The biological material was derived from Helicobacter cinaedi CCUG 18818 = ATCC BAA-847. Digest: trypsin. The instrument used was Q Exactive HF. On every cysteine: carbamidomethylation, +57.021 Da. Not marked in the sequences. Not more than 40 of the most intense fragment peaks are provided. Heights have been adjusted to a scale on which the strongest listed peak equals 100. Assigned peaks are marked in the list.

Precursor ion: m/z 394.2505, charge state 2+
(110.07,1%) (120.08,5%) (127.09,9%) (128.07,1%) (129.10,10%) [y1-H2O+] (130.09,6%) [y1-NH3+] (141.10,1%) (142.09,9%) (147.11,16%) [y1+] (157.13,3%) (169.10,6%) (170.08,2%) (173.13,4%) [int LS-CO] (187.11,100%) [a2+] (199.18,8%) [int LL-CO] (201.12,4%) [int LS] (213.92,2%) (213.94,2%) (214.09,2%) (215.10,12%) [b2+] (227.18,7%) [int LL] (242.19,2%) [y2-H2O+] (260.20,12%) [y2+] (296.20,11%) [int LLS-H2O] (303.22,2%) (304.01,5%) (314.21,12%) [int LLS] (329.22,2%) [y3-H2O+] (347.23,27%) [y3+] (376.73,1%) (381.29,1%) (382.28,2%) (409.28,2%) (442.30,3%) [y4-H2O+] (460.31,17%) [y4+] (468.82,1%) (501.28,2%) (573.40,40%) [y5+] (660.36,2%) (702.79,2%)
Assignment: DVLLSLK (prob. 0.99)
Mods: none | Precursor mass error: +1.7 ppm | Cleavages seen: 5 of 6 | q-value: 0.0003 | Protein: N-(5'-phosphoribosyl)anthranilate isomerase (trpF, A0AAI8QGL8) | Residues: 436-442 | Neutral mass: 786.486 Da